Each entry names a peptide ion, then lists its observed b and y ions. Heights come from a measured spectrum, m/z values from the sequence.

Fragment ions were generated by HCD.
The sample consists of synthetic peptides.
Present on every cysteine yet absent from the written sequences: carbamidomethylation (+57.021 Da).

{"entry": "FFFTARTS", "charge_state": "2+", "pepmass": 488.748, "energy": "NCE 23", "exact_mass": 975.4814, "mz_array": [829.420,770.398,682.352,543.260,535.283,442.213,434.236,415.214,363.199,341.680,295.144], "intensity_array": [11,2,100,1,26,4,9,2,1,6,38], "ann": ["y(7)","b(6)","y(6)","b(4)","y(5)","b(3)","y(4)","y(7)(2+)","y(3)","y(6)(2+)","b(2)"]}

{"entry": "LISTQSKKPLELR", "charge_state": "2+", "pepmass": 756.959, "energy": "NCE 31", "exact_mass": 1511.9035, "mz_array": [1338.799,1286.743,1225.715,1199.711,1098.663,970.604,886.536,883.572,758.441,755.477,700.417,643.875,630.346,627.382,600.359,549.835,543.314,530.330,485.806,417.246,314.207,288.203,227.175,175.119], "intensity_array": [3,35,14,7,16,43,18,24,7,44,16,100,4,79,29,7,5,2,3,2,7,43,21,15], "ann": ["b(12)","y(11)","b(11)","y(10)","y(9)","y(8)","b(8)","y(7)","b(7)","y(6)","y(12)(2+)","y(11)(2+)","b(6)","y(5)","y(10)(2+)","y(9)(2+)","b(5)","y(4)","y(8)(2+)","y(3)","b(3)","y(2)","b(2)","y(1)"]}

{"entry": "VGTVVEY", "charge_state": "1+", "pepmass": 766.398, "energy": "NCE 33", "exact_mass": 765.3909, "mz_array": [585.324,456.282,410.192,357.213,311.124,258.145,182.081,157.097], "intensity_array": [6,18,9,100,12,94,7,7], "ann": ["b(6)","b(5)","y(3)","b(4)","y(2)","b(3)","y(1)","b(2)"]}

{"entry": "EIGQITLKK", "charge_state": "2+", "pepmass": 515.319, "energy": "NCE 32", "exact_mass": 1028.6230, "mz_array": [900.588,883.525,787.504,730.482,602.424,541.298,489.340,450.797,428.214,394.255,388.292,365.745,275.208,243.134,147.113], "intensity_array": [2,3,100,7,46,1,59,18,4,39,20,3,40,21,33], "ann": ["y(8)","b(8)","y(7)","y(6)","y(5)","b(5)","y(4)","y(8)(2+)","b(4)","y(7)(2+)","y(3)","y(6)(2+)","y(2)","b(2)","y(1)"]}

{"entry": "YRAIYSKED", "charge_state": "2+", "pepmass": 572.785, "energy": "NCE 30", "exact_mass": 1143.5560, "mz_array": [882.483,825.399,754.388,667.356,641.278,506.267,504.293,491.254,478.214,441.745,391.182,320.172,263.087,134.045], "intensity_array": [52,4,54,47,6,100,23,1,10,7,10,6,11,5], "ann": ["b(7)","y(7)","b(6)","b(5)","y(5)","b(8)(2+)","b(4)","y(8)(2+)","y(4)","b(7)(2+)","y(3)","b(2)","y(2)","y(1)"]}

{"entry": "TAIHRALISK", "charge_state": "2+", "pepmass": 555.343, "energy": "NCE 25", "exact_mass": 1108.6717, "mz_array": [963.573,937.594,876.541,824.510,763.457,687.451,650.373,579.336,531.350,504.819,482.290,469.301,460.313,438.774,423.235,412.759,382.232,347.229,325.690,286.176,234.145,173.092,147.113], "intensity_array": [18,12,100,36,41,16,5,9,7,15,46,79,6,31,11,29,20,30,3,8,97,15,29], "ann": ["b(9)","y(8)","b(8)","y(7)","b(7)","y(6)","b(6)","b(5)","y(5)","y(9)(2+)","b(9)(2+)","y(8)(2+)","y(4)","b(8)(2+)","b(4)","y(7)(2+)","b(7)(2+)","y(3)","b(6)(2+)","b(3)","y(2)","b(2)","y(1)"]}

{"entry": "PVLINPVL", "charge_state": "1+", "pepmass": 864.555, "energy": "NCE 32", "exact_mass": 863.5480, "mz_array": [733.461,634.392,537.340,442.266,423.297,328.223,310.213,231.170,197.128], "intensity_array": [6,8,34,25,31,38,100,5,68], "ann": ["b(7)","b(6)","b(5)","y(4)","b(4)","y(3)","b(3)","y(2)","b(2)"]}

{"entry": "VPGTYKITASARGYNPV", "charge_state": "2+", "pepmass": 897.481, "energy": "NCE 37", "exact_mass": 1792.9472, "mz_array": [1597.833,1579.823,1540.812,1439.764,1276.701,1148.606,1035.522,934.474,863.437,847.947,799.420,776.405,759.440,646.356,518.261,355.198,329.182,254.150,215.139,197.128], "intensity_array": [12,3,3,17,39,89,100,37,20,7,3,10,5,8,5,11,4,6,46,10], "ann": ["y(15)","b(15)","y(14)","y(13)","y(12)","y(11)","y(10)","y(9)","y(8)","y(16)(2+)","y(15)(2+)","y(7)","b(7)","b(6)","b(5)","b(4)","y(3)","b(3)","y(2)","b(2)"]}

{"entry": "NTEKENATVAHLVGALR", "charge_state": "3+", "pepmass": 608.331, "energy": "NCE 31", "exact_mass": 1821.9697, "mz_array": [1350.749,1221.706,1107.663,1058.511,1036.626,987.474,935.578,888.406,854.971,836.510,804.447,787.358,768.394,765.473,739.926,732.876,716.321,704.365,675.878,654.831,628.414,611.357,598.289,554.335,529.759,518.817,515.330,494.241,473.235,468.293,444.707,418.759,416.262,394.183,383.240,359.240,345.140,288.203,216.098,175.119], "intensity_array": [2,3,2,16,7,4,12,8,3,42,22,6,1,52,39,2,2,5,36,11,92,21,30,10,2,11,100,3,2,7,5,20,44,2,46,3,6,3,29,20], "ann": ["y(13)","y(12)","y(11)","b(10)","y(10)","b(9)","y(9)","b(8)","y(16)(2+)","y(8)","y(15)(2+)","b(7)","b(15)(2+)","y(7)","y(14)(2+)","b(14)(2+)","b(6)","b(13)(2+)","y(13)(2+)","b(12)(2+)","y(6)","y(12)(2+)","b(11)(2+)","y(11)(2+)","b(10)(2+)","y(10)(2+)","y(5)","b(9)(2+)","b(4)","y(9)(2+)","b(8)(2+)","y(8)(2+)","y(4)","b(7)(2+)","y(7)(2+)","y(3)","b(3)","y(2)","b(2)","y(1)"]}

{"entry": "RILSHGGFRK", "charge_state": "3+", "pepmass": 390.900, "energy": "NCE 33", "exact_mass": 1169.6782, "mz_array": [901.500,788.416,701.384,607.367,564.325,512.794,507.796,507.304,470.309,451.254,450.282,434.743,394.712,383.277,361.209,351.196,332.698,304.187,303.214,282.666,270.192,254.156,147.113], "intensity_array": [1,4,6,2,100,2,2,19,92,2,3,1,3,24,6,15,6,13,2,3,15,2,4], "ann": ["y(8)","y(7)","y(6)","b(5)","y(5)","b(9)(2+)","y(9)(2+)","y(4)","b(4)","y(8)(2+)","y(3)","b(8)(2+)","y(7)(2+)","b(3)","b(7)(2+)","y(6)(2+)","b(6)(2+)","b(5)(2+)","y(2)","y(5)(2+)","b(2)","y(4)(2+)","y(1)"]}

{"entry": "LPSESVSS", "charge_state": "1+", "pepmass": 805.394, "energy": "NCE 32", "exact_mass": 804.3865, "mz_array": [700.351,692.310,613.319,514.251,427.219,298.176,211.144,193.082], "intensity_array": [39,74,76,97,100,47,59,20], "ann": ["b(7)","y(7)","b(6)","b(5)","b(4)","b(3)","b(2)","y(2)"]}

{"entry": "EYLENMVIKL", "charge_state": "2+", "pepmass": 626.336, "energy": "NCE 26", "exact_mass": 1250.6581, "mz_array": [1122.623,992.476,959.559,879.392,846.475,780.323,717.433,603.390,561.815,535.240,480.283,472.349,406.197,373.281,293.113,260.197,132.102], "intensity_array": [4,9,76,12,79,6,50,15,2,4,11,21,7,32,38,100,23], "ann": ["y(9)","b(8)","y(8)","b(7)","y(7)","b(6)","y(6)","y(5)","y(9)(2+)","b(4)","y(8)(2+)","y(4)","b(3)","y(3)","b(2)","y(2)","y(1)"]}

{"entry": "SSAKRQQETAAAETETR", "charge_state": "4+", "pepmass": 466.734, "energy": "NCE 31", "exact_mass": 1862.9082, "mz_array": [915.464,706.337,679.837,635.299,615.315,579.797,544.278,508.760,506.257,458.236,405.209,276.167,253.632,175.119,175.071], "intensity_array": [5,9,6,28,41,78,62,16,100,18,49,61,10,35,6], "ann": ["b(8)","y(6)","b(13)(2+)","y(5)","b(12)(2+)","b(11)(2+)","b(10)(2+)","b(9)(2+)","y(4)","b(8)(2+)","y(3)","y(2)","y(4)(2+)","y(1)","b(2)"]}